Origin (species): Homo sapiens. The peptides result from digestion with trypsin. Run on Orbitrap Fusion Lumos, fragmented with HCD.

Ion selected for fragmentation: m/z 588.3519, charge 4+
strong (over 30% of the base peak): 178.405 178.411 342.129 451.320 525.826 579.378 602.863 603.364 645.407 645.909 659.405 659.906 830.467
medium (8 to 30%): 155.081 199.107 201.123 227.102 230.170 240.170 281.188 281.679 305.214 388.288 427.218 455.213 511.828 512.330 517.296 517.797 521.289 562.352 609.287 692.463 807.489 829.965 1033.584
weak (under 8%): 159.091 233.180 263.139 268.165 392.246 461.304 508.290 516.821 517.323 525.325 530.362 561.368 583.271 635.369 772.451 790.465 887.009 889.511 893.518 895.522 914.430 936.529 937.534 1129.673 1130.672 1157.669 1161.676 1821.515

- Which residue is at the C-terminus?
  Lysine, i.e. K.

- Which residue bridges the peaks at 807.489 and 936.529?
  Between the peaks lies a gap of 129.040, matching glutamate (E), for which the residue mass is 129.043.

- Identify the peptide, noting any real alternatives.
  1) [+304.2071]-SEPK[+304.2071]PGLPEDLQK[+304.2071], high, 99%

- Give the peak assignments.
  PG internal (155.081), EP-CO internal (199.107), EP internal (227.102), PGL internal (268.165), y2-NH3²⁺ (281.679), tag ion (305.214), PED internal (342.129), b1 (392.246), y1 (451.320), LPED internal (455.213), y6-H2O²⁺ (508.290), b4-H2O²⁺ (516.821), y6²⁺ (517.296), y6²⁺ 13C (517.797), b2 (521.289), b4²⁺ (525.826), PK[+304.2071] internal (530.362), y2-H2O (561.368), y2-NH3 (562.352), y2 (579.378), PEDLQ internal (583.271), b6²⁺ (602.863), b6²⁺ 13C (603.364), PGLPED internal (609.287), b7²⁺ (659.405), b7²⁺ 13C (659.906), y3 (692.463), b9²⁺ (772.451), y4-NH3 (790.465), y4 (807.489), b10²⁺ (829.965), y5 (936.529), y6 (1033.584), b5-NH3 (1130.672)

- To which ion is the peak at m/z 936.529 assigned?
  That peak, m/z 936.529, is y5: the last 5 residues (EDLQK), charge 1+.

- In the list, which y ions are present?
  y1, y2, y3, y4, y5 and y6.